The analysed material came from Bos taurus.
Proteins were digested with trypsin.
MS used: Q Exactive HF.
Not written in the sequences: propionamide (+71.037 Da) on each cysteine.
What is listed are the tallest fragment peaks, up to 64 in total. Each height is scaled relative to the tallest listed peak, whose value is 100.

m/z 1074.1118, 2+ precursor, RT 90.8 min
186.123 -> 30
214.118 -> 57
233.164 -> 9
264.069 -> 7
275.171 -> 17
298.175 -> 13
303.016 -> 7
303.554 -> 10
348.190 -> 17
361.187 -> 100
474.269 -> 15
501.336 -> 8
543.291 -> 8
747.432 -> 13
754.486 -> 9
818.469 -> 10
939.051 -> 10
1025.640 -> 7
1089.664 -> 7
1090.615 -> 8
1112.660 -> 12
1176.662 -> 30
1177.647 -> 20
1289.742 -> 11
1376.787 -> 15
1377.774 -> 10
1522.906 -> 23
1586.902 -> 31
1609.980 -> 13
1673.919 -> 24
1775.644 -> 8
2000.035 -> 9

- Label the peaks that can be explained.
  186.123 = a(2), 214.118 = b(2), 275.171 = y(3), 298.175 = int ISP, 348.190 = int FIS, 361.187 = b(3), 474.269 = b(4), 501.336 = y(5), 543.291 = b(5)-H2O, 747.432 = y(7), 818.469 = y(8), 1112.660 = y(12)-CH4SO, 1176.662 = y(12), 1289.742 = y(13), 1376.787 = y(14), 1522.906 = y(16)-CH4SO, 1586.902 = y(16), 1673.919 = y(17)

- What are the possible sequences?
  NVFISPLSISSALAM[+15.9949]VLLGAK (0.99)

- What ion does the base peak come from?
  That peak, m/z 361.187, is b(3): the first 3 residues (NVF), charge 1+.

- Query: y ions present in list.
  y3, y5, y7, y8, y12, y13, y14, y16 and y17.

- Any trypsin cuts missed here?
  Count: 0.

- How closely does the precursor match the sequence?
  Theoretical m/z 1074.1109; mass error +0.9 ppm.